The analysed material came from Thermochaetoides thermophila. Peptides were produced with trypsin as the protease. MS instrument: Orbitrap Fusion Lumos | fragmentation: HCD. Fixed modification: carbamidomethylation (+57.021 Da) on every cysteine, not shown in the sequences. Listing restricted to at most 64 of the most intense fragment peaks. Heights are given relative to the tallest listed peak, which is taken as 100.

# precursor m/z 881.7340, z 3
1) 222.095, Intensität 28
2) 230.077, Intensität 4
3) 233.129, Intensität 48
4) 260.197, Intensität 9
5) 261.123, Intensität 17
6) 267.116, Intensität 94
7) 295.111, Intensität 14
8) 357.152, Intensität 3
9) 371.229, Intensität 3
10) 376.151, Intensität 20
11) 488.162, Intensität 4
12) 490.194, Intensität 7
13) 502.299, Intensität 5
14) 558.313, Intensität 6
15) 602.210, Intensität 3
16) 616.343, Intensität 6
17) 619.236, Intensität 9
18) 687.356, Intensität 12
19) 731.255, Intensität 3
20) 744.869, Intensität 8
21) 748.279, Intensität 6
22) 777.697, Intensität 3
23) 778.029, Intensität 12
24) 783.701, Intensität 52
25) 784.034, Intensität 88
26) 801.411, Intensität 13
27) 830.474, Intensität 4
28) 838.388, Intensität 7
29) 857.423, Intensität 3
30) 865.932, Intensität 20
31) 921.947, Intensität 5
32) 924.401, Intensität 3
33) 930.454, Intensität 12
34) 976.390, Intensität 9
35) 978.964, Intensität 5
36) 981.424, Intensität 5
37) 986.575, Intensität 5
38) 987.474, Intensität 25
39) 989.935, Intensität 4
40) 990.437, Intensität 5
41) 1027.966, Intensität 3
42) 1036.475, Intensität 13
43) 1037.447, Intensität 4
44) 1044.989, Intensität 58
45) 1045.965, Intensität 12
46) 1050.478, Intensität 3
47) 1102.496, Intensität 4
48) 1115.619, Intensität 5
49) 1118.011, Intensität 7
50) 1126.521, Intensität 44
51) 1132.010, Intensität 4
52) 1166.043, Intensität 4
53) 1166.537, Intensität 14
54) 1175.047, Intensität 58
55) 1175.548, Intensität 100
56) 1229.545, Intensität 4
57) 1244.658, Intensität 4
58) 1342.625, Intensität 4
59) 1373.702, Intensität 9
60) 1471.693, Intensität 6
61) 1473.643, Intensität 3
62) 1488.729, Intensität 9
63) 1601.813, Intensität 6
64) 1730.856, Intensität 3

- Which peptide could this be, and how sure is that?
  * MYPYDNEELDEEERTLNNQIK | confident, 99%

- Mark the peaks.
  1175.548 y19²⁺ isotope, 267.116 a2, 784.034 y19³⁺ isotope, 1044.989 y17²⁺, 1175.047 y19²⁺, 783.701 y19³⁺, 233.129 internal YP-CO, 1126.521 y18²⁺, 987.474 y16²⁺, 376.151 internal PYD, 865.932 y14²⁺, 261.123 internal YP, 295.111 b2, 1166.537 y19-NH3²⁺, 1036.475 y17-NH3²⁺, 801.411 y13²⁺, 930.454 y15²⁺, 687.356 y11²⁺, 1488.729 y12, 619.236 internal PYDNE, 260.197 y2, 1373.702 y11, 744.869 y12²⁺, 490.194 internal PYDN, 1118.011 y18-NH3²⁺, 1601.813 y13, 558.313 y9²⁺, 616.343 y5, 748.279 internal PYDNEE, 1471.693 y12-NH3, 502.299 y4, 978.964 y16-NH3²⁺, 986.575 y8, 921.947 y15-NH3²⁺, 1115.619 y9, 488.162 internal DNEE, 1166.043 y19-H2O²⁺, 830.474 y7, 1244.658 y10, 230.077 internal DN, 857.423 y14-NH3²⁺, 1730.856 y14, 371.229 y3-NH3, 357.152 internal NNQ